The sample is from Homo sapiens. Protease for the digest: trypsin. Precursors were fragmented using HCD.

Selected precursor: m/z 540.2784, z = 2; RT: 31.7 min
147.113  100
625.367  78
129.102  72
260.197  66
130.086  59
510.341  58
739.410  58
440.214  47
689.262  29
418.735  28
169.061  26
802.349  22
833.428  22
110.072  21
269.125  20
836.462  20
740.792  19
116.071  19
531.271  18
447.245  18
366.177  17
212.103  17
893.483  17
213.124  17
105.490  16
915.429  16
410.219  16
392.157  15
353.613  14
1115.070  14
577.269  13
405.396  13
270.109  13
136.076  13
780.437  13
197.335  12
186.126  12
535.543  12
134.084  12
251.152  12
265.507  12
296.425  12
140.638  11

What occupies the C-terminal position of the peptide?
Lysine, written K.

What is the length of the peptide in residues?
It contains 10 residues.

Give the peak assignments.
m/z 147.11: y1+ +K
m/z 260.20: y2+ +L
m/z 510.34: y4+ +HL
m/z 625.37: y5+ +N(deam)
m/z 739.41: y6+ +N
m/z 836.46: y7+ +P
m/z 418.74: y7++
m/z 893.48: y8+ +G
m/z 447.25: y8++
m/z 129.10: y1-H2O+
m/z 130.09: y1-NH3+
m/z 410.22: y7-NH3++
m/z 169.06: b2-H2O+
m/z 689.26: b7-H2O+
m/z 802.35: b8-H2O+
m/z 915.43: b9-H2O+
m/z 531.27: p-H2O++
m/z 212.10: internal-PN
m/z 251.15: internal-HL
m/z 269.13: internal-GPN
m/z 366.18: internal-N(deam)HL
m/z 577.27: internal-PNN(deam)HL
m/z 110.07: imm H

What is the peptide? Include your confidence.
EGGPNN(deam)HLLK
Conf.: fairly high, 95%

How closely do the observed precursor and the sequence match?
Computed m/z 540.2776, giving +1.4 ppm error.

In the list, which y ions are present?
y1, y2, y4, y5, y6, y7 and y8.